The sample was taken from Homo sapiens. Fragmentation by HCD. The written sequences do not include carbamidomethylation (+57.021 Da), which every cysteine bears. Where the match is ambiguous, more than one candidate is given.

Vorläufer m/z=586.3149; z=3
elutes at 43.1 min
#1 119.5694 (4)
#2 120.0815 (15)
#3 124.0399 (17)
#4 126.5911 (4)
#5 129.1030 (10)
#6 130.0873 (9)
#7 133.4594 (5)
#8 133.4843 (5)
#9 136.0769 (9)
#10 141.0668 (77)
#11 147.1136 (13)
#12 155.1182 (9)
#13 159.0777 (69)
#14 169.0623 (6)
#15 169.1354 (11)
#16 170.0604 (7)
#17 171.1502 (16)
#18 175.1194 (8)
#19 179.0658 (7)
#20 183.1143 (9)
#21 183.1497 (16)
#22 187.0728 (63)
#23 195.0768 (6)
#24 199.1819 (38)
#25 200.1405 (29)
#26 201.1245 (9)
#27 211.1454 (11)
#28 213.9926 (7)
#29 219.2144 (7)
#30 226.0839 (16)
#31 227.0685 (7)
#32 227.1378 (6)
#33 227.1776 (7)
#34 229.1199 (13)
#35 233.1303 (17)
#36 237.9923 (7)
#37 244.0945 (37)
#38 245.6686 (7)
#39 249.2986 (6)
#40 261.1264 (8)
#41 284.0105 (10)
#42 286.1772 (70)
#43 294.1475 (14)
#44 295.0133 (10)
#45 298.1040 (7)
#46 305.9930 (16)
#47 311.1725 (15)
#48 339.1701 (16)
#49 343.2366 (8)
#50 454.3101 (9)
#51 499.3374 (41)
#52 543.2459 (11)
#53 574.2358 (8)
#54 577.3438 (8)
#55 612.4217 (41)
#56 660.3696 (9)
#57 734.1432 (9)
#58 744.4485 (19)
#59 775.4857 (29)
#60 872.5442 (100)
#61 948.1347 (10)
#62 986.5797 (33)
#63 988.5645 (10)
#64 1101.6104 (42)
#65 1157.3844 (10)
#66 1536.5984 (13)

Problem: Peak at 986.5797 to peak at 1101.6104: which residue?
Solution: The residue matching the gap of 115.0307 is aspartate (D), residue mass 115.0269.

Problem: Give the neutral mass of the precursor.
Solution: Evaluating 3 × (m/z − 1.00728) gives 1755.923 Da.

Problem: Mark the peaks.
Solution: 129.10: y1-H2O | 130.09: y1-NH3 | 136.08: immonium Y | 147.11: y1 | 159.08: a2 | 169.06: b2-H2O | 187.07: b2 | 199.18: internal II-CO | 201.12: internal ID-CO | 226.08: internal EN-H2O | 227.18: internal II | 229.12: internal ID | 233.13: internal PY-CO | 244.09: internal EN | 261.13: internal PY | 298.10: b3-H2O | 343.24: y3 | 499.34: y4 | 543.25: b5 | 612.42: y5 | 775.49: y6 | 872.54: y7 | 986.58: y8 | 1101.61: y9

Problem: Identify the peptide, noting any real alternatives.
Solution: GEENIIDNPYLRPVK
Match confidence: 99%

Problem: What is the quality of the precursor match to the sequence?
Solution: Theory gives m/z 586.3125; the error is then +4.2 ppm.

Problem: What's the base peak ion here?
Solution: The ion at m/z 872.5442 is y7, corresponding to the last 7 residues (PYLRPVK), charge 1+.

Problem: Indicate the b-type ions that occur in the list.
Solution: b2 and b5.

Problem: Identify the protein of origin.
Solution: Transcription initiation factor TFIID subunit 8 (TAF8, Q7Z7C8), residues 285 to 299.